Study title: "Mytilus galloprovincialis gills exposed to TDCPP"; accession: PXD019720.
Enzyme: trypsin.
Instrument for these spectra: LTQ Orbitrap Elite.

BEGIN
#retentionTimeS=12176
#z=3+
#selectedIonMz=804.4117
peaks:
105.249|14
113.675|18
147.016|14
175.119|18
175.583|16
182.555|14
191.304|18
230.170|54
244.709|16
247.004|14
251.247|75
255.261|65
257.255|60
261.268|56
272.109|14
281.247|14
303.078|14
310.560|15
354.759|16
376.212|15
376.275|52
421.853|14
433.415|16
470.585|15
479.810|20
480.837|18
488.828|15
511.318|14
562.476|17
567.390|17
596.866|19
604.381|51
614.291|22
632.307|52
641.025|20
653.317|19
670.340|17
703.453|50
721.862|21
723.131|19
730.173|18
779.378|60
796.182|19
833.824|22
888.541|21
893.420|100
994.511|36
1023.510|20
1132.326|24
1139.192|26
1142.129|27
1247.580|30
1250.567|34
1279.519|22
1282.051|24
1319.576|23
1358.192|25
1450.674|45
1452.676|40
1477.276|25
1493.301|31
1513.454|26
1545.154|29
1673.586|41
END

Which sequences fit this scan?
[+229.1629]-EGTDFNLEDC[+57.0215]INAVIDK[+229.1629] (confident)

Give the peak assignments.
{"230.17": "cleaved tag", "376.28": "y1", "604.38": "y3", "614.29": "b4-H2O", "632.31": "b4", "703.45": "y4", "779.38": "b5", "888.54": "y6", "893.42": "b6", "1250.57": "b9"}

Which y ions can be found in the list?
y1, y3, y4 and y6.

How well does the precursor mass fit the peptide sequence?
theoretical_mz=804.4103; error=+1.7 ppm.